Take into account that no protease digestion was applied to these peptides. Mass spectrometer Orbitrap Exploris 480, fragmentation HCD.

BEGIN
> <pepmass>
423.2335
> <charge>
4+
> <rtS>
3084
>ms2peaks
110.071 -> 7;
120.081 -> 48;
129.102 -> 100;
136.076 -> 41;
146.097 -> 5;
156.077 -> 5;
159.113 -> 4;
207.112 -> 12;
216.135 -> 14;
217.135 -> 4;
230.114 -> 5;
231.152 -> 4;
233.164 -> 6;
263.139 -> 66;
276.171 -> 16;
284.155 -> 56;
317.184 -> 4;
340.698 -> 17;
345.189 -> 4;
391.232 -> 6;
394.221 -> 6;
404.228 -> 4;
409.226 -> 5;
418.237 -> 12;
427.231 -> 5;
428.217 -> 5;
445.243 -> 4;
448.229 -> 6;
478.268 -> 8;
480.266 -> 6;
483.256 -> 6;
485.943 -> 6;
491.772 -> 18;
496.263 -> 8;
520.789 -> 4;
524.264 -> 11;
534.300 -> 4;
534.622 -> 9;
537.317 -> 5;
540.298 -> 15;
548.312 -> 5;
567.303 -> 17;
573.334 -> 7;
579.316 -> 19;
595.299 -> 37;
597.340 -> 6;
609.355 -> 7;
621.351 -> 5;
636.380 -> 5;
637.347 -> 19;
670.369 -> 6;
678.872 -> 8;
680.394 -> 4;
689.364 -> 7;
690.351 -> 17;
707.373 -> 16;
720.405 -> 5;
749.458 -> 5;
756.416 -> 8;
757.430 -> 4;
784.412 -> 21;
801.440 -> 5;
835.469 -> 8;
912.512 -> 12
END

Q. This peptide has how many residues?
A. It contains 14 residues.

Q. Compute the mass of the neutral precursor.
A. 1688.905 Da. Working: subtract the proton mass 1.00728 from the m/z, then multiply by 4.

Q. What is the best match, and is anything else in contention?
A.
1. AYRGFIFKQTSKPF (99%)

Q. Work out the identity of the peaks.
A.
120.081: F immonium
136.076: Y immonium
207.112: a2
216.135: int. SK
217.135: int. SK iso1
230.114: int. QT
263.139: y2
276.171: int. FK
317.184: int. TSK
345.189: y6-H2O²⁺
391.232: y3
404.228: int. FKQ
418.237: y7²⁺
445.243: int. KQTS
448.229: b4
478.268: y4
483.256: y8-NH3²⁺
485.943: y12³⁺
491.772: y8²⁺
524.264: int. YRGF
540.298: y13³⁺
548.312: y9²⁺
567.303: a5
579.316: y5
595.299: b5
689.364: y6-H2O
690.351: y6-NH3
707.373: y6
835.469: y7

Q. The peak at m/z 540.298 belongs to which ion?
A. The annotation at m/z 540.298 is y13³⁺, which stands for the last 13 residues (YRGFIFKQTSKPF), charge 3+.

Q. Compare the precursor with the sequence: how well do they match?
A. Error +0.6 ppm vs. calculated m/z 423.2332.

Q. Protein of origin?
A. ERI1 exoribonuclease 3 (ERI3, O43414, Homo sapiens), residues 324 to 337.

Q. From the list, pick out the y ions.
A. y2, y3, y4, y5, y6, y7, y8, y9, y12 and y13.